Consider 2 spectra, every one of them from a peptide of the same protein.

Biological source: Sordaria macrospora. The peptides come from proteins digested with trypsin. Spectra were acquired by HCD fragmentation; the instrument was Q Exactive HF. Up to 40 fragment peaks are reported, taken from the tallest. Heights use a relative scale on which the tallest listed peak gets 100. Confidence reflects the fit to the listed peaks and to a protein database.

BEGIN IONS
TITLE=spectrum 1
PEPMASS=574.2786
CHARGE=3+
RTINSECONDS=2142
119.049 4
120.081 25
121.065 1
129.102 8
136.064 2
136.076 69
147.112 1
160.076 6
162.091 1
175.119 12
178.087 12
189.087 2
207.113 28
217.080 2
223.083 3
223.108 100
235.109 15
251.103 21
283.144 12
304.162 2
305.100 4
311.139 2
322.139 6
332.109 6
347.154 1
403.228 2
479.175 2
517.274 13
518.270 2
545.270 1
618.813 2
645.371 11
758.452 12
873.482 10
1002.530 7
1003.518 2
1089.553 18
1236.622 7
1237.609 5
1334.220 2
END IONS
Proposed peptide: SYAYFSEDLKNVER, almost certain, 99%
Annotated peaks:
imm. F	120.081
imm. Y	136.076
y1	175.119
internal SE-CO	189.087
internal YA-CO	207.113
internal SE	217.080
a2	223.108
internal YA	235.109
b2	251.103
internal YF-CO	283.144
y2	304.162
internal YF	311.139
b3	322.139
internal SED	332.109
y3	403.228
internal FSED	479.175
y4	517.274
y13+++	545.270
y10++	618.813
y5	645.371
y6	758.452
y7	873.482
y8	1002.530
y9	1089.553
y10	1236.622

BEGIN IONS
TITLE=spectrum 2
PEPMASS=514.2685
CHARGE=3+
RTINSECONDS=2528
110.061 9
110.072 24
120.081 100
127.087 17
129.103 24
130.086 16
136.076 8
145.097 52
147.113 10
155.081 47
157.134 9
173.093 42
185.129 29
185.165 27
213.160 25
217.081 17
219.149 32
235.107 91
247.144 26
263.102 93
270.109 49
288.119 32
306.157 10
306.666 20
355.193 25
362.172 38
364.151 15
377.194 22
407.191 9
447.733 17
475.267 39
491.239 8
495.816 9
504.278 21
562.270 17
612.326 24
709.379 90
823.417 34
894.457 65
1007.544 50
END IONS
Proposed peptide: ATDFVLANPHAAWK, almost certain, 99%
Annotated peaks:
imm. H	110.072
imm. F	120.081
y1-H2O	129.103
y1-NH3	130.086
a2	145.097
y1	147.113
b2-H2O	155.081
internal LA-CO	157.134
b2	173.093
internal LA	185.129
internal VL-CO	185.165
internal VL	213.160
internal TD	217.081
internal FV-CO	219.149
internal DF-CO	235.107
internal FV	247.144
internal DF	263.102
b3-H2O	270.109
b3	288.119
internal PHA	306.157
y5++	306.666
y6++	355.193
internal DFV	362.172
internal TDF	364.151
internal PHAA	377.194
y8++	447.733
y4	475.267
y9++	504.278
y5	612.326
y6	709.379
y7	823.417
y8	894.457
y9	1007.544

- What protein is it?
  4-amino-5-hydroxymethyl-2-methylpyrimidine phosphate synthase (SMACR_07852, A0A8S8ZRN8).

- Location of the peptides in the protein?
  ATDFVLANPHAAWK (227-240), SYAYFSEDLKNVER (261-274).

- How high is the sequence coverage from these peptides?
  Covered residues: 28/340 (8%).